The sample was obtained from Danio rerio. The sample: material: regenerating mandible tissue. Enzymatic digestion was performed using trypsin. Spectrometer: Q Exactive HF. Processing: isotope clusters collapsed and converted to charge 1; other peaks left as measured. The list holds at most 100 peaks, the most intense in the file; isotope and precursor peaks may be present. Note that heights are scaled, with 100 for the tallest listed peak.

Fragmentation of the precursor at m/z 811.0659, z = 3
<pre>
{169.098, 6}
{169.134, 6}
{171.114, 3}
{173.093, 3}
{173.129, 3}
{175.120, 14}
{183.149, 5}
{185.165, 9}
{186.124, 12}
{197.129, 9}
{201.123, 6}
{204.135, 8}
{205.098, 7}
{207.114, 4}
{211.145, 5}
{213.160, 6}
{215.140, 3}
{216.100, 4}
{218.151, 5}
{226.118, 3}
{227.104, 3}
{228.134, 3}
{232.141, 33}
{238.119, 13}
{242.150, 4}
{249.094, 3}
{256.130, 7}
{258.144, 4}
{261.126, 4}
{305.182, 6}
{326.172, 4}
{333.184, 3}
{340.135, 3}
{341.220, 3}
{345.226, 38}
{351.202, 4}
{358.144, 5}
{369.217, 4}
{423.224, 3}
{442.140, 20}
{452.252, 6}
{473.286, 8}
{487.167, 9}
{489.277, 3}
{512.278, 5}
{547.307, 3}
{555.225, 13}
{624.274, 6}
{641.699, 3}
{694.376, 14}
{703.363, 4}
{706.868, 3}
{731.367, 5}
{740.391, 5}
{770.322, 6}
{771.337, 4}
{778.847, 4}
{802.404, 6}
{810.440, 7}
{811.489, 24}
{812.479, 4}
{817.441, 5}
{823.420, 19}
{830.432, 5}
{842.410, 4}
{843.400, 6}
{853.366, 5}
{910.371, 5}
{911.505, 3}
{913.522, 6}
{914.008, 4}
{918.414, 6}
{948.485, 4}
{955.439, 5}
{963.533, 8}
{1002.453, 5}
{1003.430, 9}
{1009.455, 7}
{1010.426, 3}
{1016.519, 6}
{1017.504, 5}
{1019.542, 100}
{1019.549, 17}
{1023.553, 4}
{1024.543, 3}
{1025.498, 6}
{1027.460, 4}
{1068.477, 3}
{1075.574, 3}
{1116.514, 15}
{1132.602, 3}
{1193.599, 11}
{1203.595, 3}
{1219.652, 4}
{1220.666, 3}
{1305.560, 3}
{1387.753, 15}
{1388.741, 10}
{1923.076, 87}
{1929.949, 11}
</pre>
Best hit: FGVGKPPLDC[Carbamidomethyl]TELVFFC[Trioxidation]QLGR [90%]
Modifications: carbamidomethylation on C10 and trioxidation on C17; Elemental formula: C109H167N27O32S2; Monoisotopic mass: 2430.1712 Da; Precursor mass error: +1.9 ppm; Share of listed intensity explained: 15%; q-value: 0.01; Order taken from the database: F1-G2, V3-K5, P6-D9, C10-L13
Ion assignments: 175.12 is y1, 232.14 is y2, 345.23 is y3, 473.29 is y4, 624.27 is y5, 771.34 is y6, 918.41 is y7, 1017.50 is y8, 205.10 is b2, 489.28 is b5, 911.51 is b9